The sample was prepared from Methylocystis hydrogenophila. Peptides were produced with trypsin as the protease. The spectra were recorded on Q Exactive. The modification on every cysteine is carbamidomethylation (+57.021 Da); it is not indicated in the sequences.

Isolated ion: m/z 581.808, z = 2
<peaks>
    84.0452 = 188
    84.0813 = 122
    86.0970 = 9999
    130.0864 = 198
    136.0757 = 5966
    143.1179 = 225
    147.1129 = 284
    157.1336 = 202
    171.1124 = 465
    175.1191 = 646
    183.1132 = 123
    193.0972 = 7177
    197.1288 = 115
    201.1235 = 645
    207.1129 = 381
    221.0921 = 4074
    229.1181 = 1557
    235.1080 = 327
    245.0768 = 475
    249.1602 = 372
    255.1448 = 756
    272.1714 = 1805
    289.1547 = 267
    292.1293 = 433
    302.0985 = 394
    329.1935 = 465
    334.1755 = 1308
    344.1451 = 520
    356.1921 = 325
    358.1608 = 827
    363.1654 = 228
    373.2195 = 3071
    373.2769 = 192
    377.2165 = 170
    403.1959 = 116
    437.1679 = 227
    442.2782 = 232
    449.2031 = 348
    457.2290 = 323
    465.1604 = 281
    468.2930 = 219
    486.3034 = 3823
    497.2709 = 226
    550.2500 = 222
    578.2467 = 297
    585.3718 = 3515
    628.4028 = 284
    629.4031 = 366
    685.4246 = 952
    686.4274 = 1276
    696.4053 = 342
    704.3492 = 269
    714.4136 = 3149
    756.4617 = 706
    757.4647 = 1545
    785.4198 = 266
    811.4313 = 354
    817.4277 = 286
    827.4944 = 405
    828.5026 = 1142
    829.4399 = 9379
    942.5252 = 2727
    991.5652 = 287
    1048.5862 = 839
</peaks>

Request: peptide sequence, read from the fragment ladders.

Precursor neutral mass is 1161.601 Da (m/z 581.808, charge state 2+).

Stepping through the y ions from the C-terminus, beginning from water plus a proton (19.018):
y1 175.1191: +156.1013 = R
y2 272.1714: +97.0523 = P
y3 373.2195: +101.0481 = T
y4 486.3034: +113.0839 = L/I
y5 585.3718: +99.0684 = V
y6 714.4136: +129.0418 = E
y7 829.4399: +115.0263 = D
y8 942.5252: +113.0853 = L/I
How far from the last y ion to MH+? 220.08 = a gap that fits G + Y (order open)

The b series is read from the N-terminus and starts from a proton (1.007):
b2 221.0921: +220.0848 = a gap that fits G + Y (order open)
b3 334.1755: +113.0834 = L/I
b4 449.2031: +115.0276 = D
b5 578.2467: +129.0436 = E

What the steps support is [220.0848 Da]LDEVLTPR; they leave the rest open. Each L may be isoleucine.

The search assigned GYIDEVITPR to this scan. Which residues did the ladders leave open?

The gap of 220.0848 is GY, calculated 220.085.
The whole peptide comes to 1161.603 Da, against 1161.601 measured.

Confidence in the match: 99%
Peak assignments:
* 175.12 = y1
* 272.17 = y2
* 373.22 = y3
* 486.30 = y4
* 585.37 = y5
* 714.41 = y6
* 829.44 = y7
* 942.53 = y8
* 221.09 = b2
* 334.18 = b3
* 449.20 = b4
* 578.25 = b5
* 255.14 = y2-NH3
* 356.19 = y3-NH3
* 468.29 = y4-H2O
* 696.41 = y6-H2O
* 811.43 = y7-H2O
* 193.10 = a2
* 550.25 = a5
* 201.12 = internal ID-CO
* 229.12 = internal ID
* 245.08 = internal DE
* 344.15 = internal DEV
* 358.16 = internal IDE
* 457.23 = internal IDEV
* 84.05 = imm. E-H2O
* 86.10 = imm. L/I
* 136.08 = imm. Y
Likely also present: IGYAAGPSALIK (2+), giving y1 147.11, b2 171.11, y6 628.40, y7 685.42, y8 756.46, y9 827.49